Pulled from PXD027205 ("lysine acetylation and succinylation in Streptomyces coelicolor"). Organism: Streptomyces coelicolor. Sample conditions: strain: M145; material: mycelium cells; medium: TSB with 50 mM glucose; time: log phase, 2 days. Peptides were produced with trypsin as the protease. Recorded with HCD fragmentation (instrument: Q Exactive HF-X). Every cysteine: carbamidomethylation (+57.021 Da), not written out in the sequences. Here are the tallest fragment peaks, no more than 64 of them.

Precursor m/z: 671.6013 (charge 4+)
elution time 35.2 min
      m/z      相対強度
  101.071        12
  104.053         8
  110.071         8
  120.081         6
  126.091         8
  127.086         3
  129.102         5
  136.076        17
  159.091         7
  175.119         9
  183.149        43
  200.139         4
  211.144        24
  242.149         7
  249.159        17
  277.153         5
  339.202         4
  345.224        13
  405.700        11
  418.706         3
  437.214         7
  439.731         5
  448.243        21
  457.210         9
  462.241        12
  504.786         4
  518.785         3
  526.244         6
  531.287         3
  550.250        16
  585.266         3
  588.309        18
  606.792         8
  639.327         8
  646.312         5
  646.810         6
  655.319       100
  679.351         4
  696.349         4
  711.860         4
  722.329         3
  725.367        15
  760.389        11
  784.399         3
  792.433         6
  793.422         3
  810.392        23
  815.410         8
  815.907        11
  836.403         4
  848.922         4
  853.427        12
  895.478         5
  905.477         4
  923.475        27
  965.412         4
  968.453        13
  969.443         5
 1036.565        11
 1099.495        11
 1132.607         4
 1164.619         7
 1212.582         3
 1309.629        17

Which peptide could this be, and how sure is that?
MSK[+42.0106]HLGNILQPIPLMDQHGADAVR
Est. probability: 99%

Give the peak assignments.
175.12: y1, 345.22: y3, 531.29: y5, 588.31: y6, 725.37: y7, 853.43: y8, 968.45: y9, 1099.50: y10, 550.25: y10++, 1212.58: y11, 606.79: y11++, 1309.63: y12, 655.32: y12++, 437.21: y12+++, 711.86: y13++, 760.39: y14++, 526.24: b4, 639.33: b5, 696.35: b6, 810.39: b7, 405.70: b7++, 923.48: b8, 462.24: b8++, 1036.57: b9, 518.79: b9++, 1164.62: b10, 836.40: y8-NH3, 418.71: y8-NH3++, 646.31: y12-H2O++, 646.81: y12-NH3++, 815.41: y15-H2O++, 815.91: y15-NH3++, 895.48: a8, 183.15: internal-PI-CO, 211.14: internal-PI, 242.15: internal-LQ, 339.20: internal-LQP, 457.21: internal-PLMD, 585.27: internal-PLMDQ, 722.33: internal-PLMDQH, 101.07: immonium Q, 104.05: immonium M, 110.07: immonium H, 126.09: immonium K(ac)-NH3

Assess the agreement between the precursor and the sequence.
The computed m/z is 671.6006; the error is therefore +1.0 ppm.

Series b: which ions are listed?
b4, b5, b6, b7, b8, b9 and b10.

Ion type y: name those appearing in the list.
y1, y3, y5, y6, y7, y8, y9, y10, y11, y12, y13 and y14.